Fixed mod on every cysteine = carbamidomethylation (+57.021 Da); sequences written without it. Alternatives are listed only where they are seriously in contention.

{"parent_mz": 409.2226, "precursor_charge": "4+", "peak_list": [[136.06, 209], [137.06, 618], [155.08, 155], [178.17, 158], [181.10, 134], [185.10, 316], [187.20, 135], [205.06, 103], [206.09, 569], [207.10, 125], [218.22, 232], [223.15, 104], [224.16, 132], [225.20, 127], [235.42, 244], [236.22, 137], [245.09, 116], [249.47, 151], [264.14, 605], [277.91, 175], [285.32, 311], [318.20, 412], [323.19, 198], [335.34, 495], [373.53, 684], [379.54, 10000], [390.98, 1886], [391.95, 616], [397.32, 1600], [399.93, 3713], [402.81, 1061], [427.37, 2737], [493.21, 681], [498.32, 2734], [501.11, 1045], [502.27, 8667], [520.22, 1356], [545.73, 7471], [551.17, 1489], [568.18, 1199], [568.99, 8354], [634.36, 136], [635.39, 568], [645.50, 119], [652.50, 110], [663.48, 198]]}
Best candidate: R(+10)PYAPGQHGPNQR(+10)K(+8)
How sure: very strong
Competing matches: -
Formula: C51[13C]18H108N16[15N]10O19
Theoretical neutral mass: 1632.8591 Da
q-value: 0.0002
Species: Staphylococcus aureus
Residues the ladder does not order: R1-P2, G6-Q7, H8-K14
Annotated peaks: 520.22 -> y9^2+ | 568.99 -> y10^2+ | 379.54 -> y10^3+ | 264.14 -> b2 | 427.37 -> b3 | 498.32 -> b4 | 390.98 -> b7^2+ | 137.06 -> y1-18 | 635.39 -> b6-17 | 136.06 -> imm. Y

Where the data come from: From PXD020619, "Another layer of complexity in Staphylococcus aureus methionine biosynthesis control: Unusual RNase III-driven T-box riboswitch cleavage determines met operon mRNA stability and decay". The sample is from Staphylococcus aureus subsp. aureus str. Newman. Sample conditions: strain: Newman; material: cells; medium: chemically defined medium without methionine; treatment: methionine addition after methionine deprivation; dose: 10 mM methionine. The proteins had been digested by trypsin. Fragment tolerance: 0.5 m/z.